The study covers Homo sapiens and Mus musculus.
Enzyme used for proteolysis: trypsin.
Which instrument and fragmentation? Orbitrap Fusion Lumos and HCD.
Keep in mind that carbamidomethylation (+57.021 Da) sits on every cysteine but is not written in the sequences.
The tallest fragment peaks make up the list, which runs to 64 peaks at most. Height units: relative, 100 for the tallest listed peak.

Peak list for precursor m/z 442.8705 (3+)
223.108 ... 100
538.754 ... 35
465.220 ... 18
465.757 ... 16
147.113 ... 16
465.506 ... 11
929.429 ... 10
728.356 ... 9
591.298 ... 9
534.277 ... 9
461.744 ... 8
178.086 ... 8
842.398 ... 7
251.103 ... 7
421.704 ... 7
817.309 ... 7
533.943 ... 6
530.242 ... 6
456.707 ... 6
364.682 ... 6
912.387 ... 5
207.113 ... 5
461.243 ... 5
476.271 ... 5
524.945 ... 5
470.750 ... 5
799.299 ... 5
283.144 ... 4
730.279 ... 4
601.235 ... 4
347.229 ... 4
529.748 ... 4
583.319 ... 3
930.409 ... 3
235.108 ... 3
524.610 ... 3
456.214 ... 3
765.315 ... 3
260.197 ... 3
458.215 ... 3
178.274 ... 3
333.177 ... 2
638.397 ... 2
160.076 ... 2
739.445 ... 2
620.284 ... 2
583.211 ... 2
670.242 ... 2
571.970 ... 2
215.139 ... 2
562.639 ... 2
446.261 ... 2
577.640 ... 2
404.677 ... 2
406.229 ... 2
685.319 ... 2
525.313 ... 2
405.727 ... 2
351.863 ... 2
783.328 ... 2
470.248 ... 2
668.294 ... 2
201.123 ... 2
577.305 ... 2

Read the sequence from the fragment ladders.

Neutral precursor mass: 1325.590 Da, from m/z 442.8705 at charge 3+.

For the y series, read from the C-terminus and start from water plus a proton (19.018):
y1 147.113: +128.095 = K
y2 260.197: +113.084 = L/I
y3 347.229: +87.032 = S
y4 476.271: +129.042 = E
y5 591.298: +115.027 = D
y6 728.356: +137.058 = H
y7 842.398: +114.042 = N
y8 929.429: +87.031 = S
Spacing between the final y ion and MH+: 397.17 = unidentified residues

The steps fix (397.17 Da)SNHDESLK, where a mass stands for residues that they leave open. Leu and Ile weigh the same, so both are written L.

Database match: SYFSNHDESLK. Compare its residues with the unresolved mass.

- SYF: calculated 397.164, observed 397.17
Whole peptide: calculated 1325.589 Da, measured 1325.590.

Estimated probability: 0.99
Assigned peaks: {"147.113": "y1", "260.197": "y2", "347.229": "y3", "476.271": "y4", "591.298": "y5", "728.356": "y6", "364.682": "y6^2+", "842.398": "y7", "421.704": "y7^2+", "929.429": "y8", "465.220": "y8^2+", "538.754": "y9^2+", "620.284": "y10^2+", "251.103": "b2", "456.214": "y8-H2O^2+", "456.707": "y8-NH3^2+", "529.748": "y9-H2O^2+", "530.242": "y9-NH3^2+", "223.108": "a2", "201.123": "int. SL", "207.113": "int. FS-CO", "235.108": "int. FS"}